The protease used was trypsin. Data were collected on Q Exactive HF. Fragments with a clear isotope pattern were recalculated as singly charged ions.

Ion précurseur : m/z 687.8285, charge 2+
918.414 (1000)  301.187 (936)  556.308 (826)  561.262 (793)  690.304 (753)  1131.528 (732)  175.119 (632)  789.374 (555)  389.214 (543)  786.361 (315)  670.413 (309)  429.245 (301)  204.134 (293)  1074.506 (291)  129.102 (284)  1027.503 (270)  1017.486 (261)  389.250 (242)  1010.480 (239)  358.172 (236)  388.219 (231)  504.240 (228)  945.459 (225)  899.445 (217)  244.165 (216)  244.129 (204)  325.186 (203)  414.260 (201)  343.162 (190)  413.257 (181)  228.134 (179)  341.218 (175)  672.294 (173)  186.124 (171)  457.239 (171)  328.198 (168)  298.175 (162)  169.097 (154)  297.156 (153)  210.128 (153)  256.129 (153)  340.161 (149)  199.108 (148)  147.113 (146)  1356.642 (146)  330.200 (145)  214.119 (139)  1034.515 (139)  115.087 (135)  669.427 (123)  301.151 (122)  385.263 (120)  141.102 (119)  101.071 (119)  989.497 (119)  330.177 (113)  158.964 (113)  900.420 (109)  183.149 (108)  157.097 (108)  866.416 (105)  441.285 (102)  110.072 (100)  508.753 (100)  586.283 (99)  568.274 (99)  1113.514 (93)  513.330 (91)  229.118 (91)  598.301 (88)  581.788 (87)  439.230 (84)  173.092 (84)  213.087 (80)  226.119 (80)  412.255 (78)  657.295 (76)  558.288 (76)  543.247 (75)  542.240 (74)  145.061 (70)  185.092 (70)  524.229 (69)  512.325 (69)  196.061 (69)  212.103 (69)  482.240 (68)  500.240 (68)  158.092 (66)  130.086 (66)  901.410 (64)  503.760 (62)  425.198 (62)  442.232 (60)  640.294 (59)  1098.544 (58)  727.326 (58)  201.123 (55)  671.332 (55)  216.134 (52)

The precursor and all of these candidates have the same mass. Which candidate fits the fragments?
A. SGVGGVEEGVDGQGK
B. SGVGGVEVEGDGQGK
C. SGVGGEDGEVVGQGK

Choice B, SGVGGVEVEGDGQGK.

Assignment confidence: firm, 99%
Fragment annotation: imm Q at 101.071 | y1-H2O at 129.102 | y1-NH3 at 130.086 | b2 at 145.061 | y1 at 147.113 | y2-H2O at 186.124 | y2 at 204.134 | internal GVG at 214.119 | a3 at 216.134 | b3-H2O at 226.119 | b3 at 244.129 | b4 at 301.151 | a5 at 330.177 | b5-H2O at 340.161 | internal GGVE at 343.162 | b5 at 358.172 | y4 at 389.214 | a6 at 429.245 | b6-H2O at 439.230 | b6 at 457.239 | y10-H2O(2+) at 500.240 | y5 at 504.240 | y6-H2O at 543.247 | a7 at 558.288 | y6 at 561.262 | b7-H2O at 568.274 | b7 at 586.283 | y7-H2O at 672.294 | y7 at 690.304 | y8 at 789.374 | y9 at 918.414 | y10 at 1017.486 | y11 at 1074.506 | y12-H2O at 1113.514 | y12 at 1131.528